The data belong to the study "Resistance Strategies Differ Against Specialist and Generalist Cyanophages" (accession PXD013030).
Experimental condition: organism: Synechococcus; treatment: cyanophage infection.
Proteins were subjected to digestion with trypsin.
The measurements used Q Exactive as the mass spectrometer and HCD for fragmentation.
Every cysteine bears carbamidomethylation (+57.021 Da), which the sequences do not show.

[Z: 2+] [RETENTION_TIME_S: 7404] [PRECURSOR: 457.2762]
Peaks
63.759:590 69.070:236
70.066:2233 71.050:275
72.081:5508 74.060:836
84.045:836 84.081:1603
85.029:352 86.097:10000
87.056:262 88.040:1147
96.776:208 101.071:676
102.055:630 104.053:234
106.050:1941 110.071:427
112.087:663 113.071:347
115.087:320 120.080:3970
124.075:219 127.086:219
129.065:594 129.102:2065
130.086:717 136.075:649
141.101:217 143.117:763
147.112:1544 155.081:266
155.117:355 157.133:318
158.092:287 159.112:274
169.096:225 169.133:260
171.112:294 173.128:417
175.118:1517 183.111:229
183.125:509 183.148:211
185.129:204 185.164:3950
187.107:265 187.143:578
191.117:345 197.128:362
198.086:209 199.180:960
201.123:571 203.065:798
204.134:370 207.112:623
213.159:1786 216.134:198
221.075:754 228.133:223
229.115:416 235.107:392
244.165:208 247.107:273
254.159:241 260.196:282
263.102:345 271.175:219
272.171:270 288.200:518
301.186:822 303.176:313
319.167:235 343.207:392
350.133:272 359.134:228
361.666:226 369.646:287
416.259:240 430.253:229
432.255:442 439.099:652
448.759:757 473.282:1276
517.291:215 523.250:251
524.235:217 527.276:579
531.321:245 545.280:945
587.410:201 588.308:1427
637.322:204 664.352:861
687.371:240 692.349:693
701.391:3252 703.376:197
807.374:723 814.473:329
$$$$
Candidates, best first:
#1 VLLDGQLR 0.99
Modifications: none; Theoretical neutral mass: 912.5393 Da; Precursor mass error: -1.6 ppm; Bonds covered: 7 of 7; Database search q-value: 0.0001; Neutral mass: 912.538 Da; Residues the ladder does not order: none
Explained peaks:
m/z 72.081: imm. V
m/z 84.045: imm. Q-NH3
m/z 86.097: imm. L/I
m/z 88.040: imm. D
m/z 101.071: imm. Q
m/z 112.087: imm. R-NH3
m/z 158.092: y1-NH3
m/z 175.118: y1
m/z 185.164: a2
m/z 213.159: b2
m/z 271.175: y2-NH3
m/z 288.200: y2
m/z 416.259: y3
m/z 448.759: precursor-NH3^2
m/z 473.282: y4
m/z 588.308: y5
m/z 701.391: y6
m/z 814.473: y7